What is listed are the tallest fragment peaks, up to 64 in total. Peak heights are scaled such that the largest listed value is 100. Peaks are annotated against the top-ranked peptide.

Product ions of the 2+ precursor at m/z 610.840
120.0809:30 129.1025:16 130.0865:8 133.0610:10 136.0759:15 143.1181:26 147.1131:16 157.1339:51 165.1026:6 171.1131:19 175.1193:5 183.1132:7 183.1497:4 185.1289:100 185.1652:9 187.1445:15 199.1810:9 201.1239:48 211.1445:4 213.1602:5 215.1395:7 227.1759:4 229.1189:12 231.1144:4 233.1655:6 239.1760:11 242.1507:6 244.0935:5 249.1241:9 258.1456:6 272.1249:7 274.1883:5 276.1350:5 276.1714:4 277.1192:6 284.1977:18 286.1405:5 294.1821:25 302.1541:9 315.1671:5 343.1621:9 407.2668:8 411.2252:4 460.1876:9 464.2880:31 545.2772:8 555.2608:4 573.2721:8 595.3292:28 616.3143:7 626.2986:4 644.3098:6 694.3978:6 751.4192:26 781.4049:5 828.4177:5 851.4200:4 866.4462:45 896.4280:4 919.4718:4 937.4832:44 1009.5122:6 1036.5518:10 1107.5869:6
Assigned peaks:
147.11,y1
294.18,y2
407.27,y3
464.29,y4
595.33,y5
694.40,y6
751.42,y7
866.45,y8
937.48,y9
1036.55,y10
1107.59,y11
185.13,b2
284.20,b3
129.10,y1-H2O
130.09,y1-NH3
276.17,y2-H2O
157.13,a2
143.12,int(AV-CO)
171.11,int(AV)
242.15,int(AVA)
244.09,int(AN[+0.9840]G)
272.12,int(N[+0.9840]GV)
286.14,int(VAN[+0.9840])
302.15,int(MGL)
343.16,int(VAN[+0.9840]G)
120.08,immonium F
First choice: IAVAN[+0.9840]GVMGLFK [99%]
Modified residues: deamidation on N5
Chemical formula: C56H93N13O15S
Matched intensity: 65%
Measured neutral mass: 1219.665 Da
Order not fixed by the main ion series: none

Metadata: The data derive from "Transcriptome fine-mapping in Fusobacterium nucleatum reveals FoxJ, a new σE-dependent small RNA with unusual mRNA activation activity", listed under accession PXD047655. Sample from Fusobacterium nucleatum subsp. nucleatum ATCC 23726. Sample details: strain: ATCC 23726; material: cells; genome: NZ_CP028109.1. Protein cleavage by trypsin. Fragmentation: HCD; instrument: Orbitrap Fusion.